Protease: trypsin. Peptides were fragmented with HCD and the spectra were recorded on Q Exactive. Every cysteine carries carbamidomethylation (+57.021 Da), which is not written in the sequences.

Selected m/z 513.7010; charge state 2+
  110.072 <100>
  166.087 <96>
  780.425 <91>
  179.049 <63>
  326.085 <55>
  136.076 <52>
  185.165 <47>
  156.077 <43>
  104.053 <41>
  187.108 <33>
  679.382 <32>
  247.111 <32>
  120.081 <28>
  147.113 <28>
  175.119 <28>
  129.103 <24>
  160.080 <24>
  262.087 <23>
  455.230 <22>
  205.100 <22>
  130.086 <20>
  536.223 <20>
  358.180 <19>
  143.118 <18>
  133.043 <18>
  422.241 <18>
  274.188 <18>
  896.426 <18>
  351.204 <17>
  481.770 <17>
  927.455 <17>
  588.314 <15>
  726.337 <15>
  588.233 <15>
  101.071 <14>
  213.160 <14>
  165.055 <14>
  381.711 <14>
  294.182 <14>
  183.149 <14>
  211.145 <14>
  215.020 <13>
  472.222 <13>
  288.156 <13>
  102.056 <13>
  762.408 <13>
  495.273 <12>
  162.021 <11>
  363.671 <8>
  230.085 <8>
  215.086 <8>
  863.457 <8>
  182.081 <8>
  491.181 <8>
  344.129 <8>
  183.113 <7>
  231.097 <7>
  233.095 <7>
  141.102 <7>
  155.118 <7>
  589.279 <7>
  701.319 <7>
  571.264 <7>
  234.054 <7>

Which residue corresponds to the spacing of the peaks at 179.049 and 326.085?
The peaks are 147.036 apart, matching methionine (M) with oxidation with residue mass 147.035.

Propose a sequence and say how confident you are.
1) MTEEPIM(ox)C	secure, 98%

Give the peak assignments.
102.056 is imm(E) | 104.053 is imm(M) | 133.043 is imm(C(cam)) | 179.049 is y1 | 205.100 is a2 | 215.086 is b2-H2O | 233.095 is b2 | 262.087 is y2-CH4SO | 326.085 is y2 | 344.129 is b3-H2O | 472.222 is y4-CH4SO | 491.181 is b4 | 536.223 is y4 | 588.233 is b5 | 701.319 is b6

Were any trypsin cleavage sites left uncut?
Zero missed sites.

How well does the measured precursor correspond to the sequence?
The deviation from the calculated m/z of 513.7007 is +0.6 ppm.